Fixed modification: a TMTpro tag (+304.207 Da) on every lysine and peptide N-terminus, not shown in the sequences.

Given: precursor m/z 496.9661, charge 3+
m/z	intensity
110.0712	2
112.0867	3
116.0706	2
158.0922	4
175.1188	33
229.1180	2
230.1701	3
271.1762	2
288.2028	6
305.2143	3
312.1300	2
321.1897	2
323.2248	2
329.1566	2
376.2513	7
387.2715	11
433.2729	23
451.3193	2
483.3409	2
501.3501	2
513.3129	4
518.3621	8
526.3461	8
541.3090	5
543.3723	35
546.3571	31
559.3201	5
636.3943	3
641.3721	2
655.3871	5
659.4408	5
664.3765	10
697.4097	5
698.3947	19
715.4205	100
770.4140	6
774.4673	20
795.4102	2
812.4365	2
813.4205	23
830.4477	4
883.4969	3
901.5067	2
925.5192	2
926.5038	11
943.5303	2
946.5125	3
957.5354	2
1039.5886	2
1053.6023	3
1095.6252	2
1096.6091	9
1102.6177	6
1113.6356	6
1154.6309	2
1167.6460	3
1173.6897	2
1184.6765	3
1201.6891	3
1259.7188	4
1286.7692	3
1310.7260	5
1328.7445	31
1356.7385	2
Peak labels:
- immonium R-NH3, 112.0867
- y_1-NH3, 158.0922
- y_1, 175.1188
- int LD, 229.1180
- y_2-NH3, 271.1762
- y_2, 288.2028
- cleaved tag, 305.2143
- y_5-NH3^2, 321.1897
- int GDR, 329.1566
- b_1, 376.2513
- y_3, 387.2715
- b_2, 433.2729
- a_3, 518.3621
- y_4-NH3, 526.3461
- y_4, 543.3723
- b_3, 546.3571
- y_5-NH3, 641.3721
- b_4, 659.4408
- y_6-H2O, 697.4097
- y_6-NH3, 698.3947
- y_6, 715.4205
- b_5, 774.4673
- y_7-H2O, 812.4365
- y_7-NH3, 813.4205
- y_7, 830.4477
- y_8-H2O, 925.5192
- y_8-NH3, 926.5038
- y_8, 943.5303
- b_7, 946.5125
- y_9-NH3, 1039.5886
- y_10-H2O, 1095.6252
- y_10-NH3, 1096.6091
- b_8, 1102.6177
- y_10, 1113.6356
- a_9, 1173.6897
- b_9, 1201.6891
Possible identities:
1) AGLLDGDRVLR (99%)
Mods: only the fixed ones; Molecular formula: C58[13C]7H114N18[15N]2O19; Calculated monoisotopic mass: 1487.8745 Da; Error: +1.3 ppm; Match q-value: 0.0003; Source protein: Na(+)/H(+) exchange regulatory cofactor NHE-RF3 (Pdzk1, Q9JIL4); Taxon: Mus musculus; Residues whose order the peaks leave open: G6-D7

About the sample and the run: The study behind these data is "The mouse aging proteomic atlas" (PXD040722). Material from Mus musculus was analysed. Proteomic atlas of aging across eight mouse tissues (aorta, brain, heart, kidney, liver, lung, gastrocnemius muscle, abdominal skin) from male mice aged 6, 15, 24 and 30 months, with 4 biological replicates per age. Whole-tissue lysates and, for five tissues, a low-soluble protein-enriched fraction were analysed with TMT16plex labelling, so each multiplexed run combines all ages. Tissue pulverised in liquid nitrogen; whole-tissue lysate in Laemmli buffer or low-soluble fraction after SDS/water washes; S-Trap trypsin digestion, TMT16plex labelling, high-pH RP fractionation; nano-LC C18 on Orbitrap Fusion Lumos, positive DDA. Conditions of this sample: strain: C57BL/6J; genotype: wild type; mixed in run: ages 6, 15, 24 and 30 months. The digest was prepared with trypsin. Instrument | Orbitrap Fusion Lumos.